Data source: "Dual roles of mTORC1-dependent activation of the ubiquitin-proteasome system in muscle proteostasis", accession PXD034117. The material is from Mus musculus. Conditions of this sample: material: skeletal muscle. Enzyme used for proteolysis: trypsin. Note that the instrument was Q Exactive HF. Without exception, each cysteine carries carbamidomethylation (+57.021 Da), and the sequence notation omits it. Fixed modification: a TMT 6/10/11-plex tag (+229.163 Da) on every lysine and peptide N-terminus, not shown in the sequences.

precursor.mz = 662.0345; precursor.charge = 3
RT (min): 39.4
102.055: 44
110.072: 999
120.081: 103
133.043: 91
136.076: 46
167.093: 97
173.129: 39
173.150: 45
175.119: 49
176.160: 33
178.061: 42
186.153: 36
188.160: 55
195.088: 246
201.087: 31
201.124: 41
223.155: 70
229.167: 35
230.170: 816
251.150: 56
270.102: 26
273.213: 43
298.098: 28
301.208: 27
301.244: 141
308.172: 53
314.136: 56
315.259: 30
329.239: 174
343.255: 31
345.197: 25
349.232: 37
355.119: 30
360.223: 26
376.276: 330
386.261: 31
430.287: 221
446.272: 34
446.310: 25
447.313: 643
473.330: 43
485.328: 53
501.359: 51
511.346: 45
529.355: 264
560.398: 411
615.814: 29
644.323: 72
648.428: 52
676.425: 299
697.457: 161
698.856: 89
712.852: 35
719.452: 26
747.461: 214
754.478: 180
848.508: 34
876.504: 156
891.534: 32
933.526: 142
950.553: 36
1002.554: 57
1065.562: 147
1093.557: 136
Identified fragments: 376.28 y1+ +K | 447.31 y2+ +A | 560.40 y3+ +L | 697.46 y4+ +H | 349.23 y4++ | 754.48 y5+ +G | 891.53 y6+ +H | 446.27 y6++ | 329.24 b1+ +V | 430.29 b2+ +T | 529.36 b3+ +V | 676.43 b4+ +F | 747.46 b5+ +A | 876.50 b6+ +E | 933.53 b7+ +G | 1093.56 b8+ +C | 615.81 b9++ +H | 644.32 b10++ +G | 712.85 b11++ +H | 511.35 b3-H2O+ | 301.24 a1+ | 501.36 a3+ | 648.43 a4+ | 848.51 a6+ | 1065.56 a8+ | 167.09 HG-CO internal | 173.13 TV-CO internal | 195.09 HG internal | 201.09 AE internal | 201.12 TV internal | 223.16 HL-CO internal | 251.15 HL internal | 270.10 CH-CO internal | 298.10 CH internal | 308.17 GHL internal | 355.12 GCH internal | 102.06 imm E | 110.07 imm H | 120.08 imm F | 133.04 imm C(cam) | 230.17 intact tag
Best match: VTVFAEGCHGHLAK
Probability correct: 99%
PTMs: only the fixed ones
Formula: C83[13C]8H144N22[15N]2O23S
Calculated monoisotopic mass: 1983.0766 Da
Precursor mass error: +2.6 ppm
Explained intensity: 88%
Bonds covered: 13 of 13
Measured neutral mass: 1983.082 Da